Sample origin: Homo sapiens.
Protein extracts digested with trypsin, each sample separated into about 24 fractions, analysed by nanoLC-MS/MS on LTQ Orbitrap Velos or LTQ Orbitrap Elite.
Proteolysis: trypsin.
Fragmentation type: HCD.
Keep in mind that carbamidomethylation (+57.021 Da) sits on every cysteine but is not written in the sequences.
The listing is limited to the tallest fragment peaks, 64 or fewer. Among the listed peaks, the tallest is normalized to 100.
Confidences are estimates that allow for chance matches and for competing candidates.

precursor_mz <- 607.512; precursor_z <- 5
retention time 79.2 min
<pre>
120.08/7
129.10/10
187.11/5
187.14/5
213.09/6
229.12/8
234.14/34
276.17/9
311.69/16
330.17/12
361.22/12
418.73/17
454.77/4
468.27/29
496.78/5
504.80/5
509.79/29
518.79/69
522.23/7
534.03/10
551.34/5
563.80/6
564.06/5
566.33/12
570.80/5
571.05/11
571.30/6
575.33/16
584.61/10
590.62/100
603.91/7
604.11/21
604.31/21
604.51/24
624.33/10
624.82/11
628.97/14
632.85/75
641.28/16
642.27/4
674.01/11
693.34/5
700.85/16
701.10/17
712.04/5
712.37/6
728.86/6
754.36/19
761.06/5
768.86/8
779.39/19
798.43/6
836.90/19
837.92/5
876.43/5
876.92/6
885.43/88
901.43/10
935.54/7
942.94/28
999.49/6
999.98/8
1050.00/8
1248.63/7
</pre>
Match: KATLHAVDVTLDPDTAHPHLFLYEDSK
Probability correct: 0.99
Molecular formula: C137H209N35O43
Calculated monoisotopic mass: 3032.5244 Da
Explained intensity: 84%
Cleavages seen: 18 of 26
From protein: Butyrophilin subfamily 1 member A1 (BTN1A1, Q13410)
Neutral mass: 3032.524 Da
Interpreted peaks: y15³⁺ 590.62 | y15²⁺ 885.43 | b12²⁺ 632.85 | b10²⁺ 518.79 | y2 234.14 | b9²⁺ 468.27 | b10-H2O²⁺ 509.79 | y16²⁺ 942.94 | precursor-NH3⁵⁺ M+2 604.51 | precursor-NH3⁵⁺ 604.11 | precursor-NH3⁵⁺ M+1 604.31 | y13²⁺ 779.39 | y14²⁺ 836.90 | y6 754.36 | b8²⁺ 418.73 | y5 641.28 | b6²⁺ 311.69 | b11²⁺ 575.33 | y16³⁺ 628.97 | b11-H2O²⁺ 566.33 | int. TLD 330.17 | b7²⁺ 361.22 | b19³⁺ 674.01 | y10²⁺ 624.82 | y7 901.43 | b12-NH3²⁺ 624.33 | y1-H2O 129.10 | b5²⁺ 276.17 | int. LD 229.12 | y18²⁺ 1050.00 | precursor-H2O⁵⁺ 603.91 | Imm-F 120.08 | y10 1248.63 | b9 935.54 | int. PDTAH 522.23 | y15-NH3²⁺ 876.92 | y17²⁺ 999.49 | y12²⁺ 728.86 | b22³⁺ 798.43 | int. DP 213.09 | y11²⁺ 693.34 | b5 551.34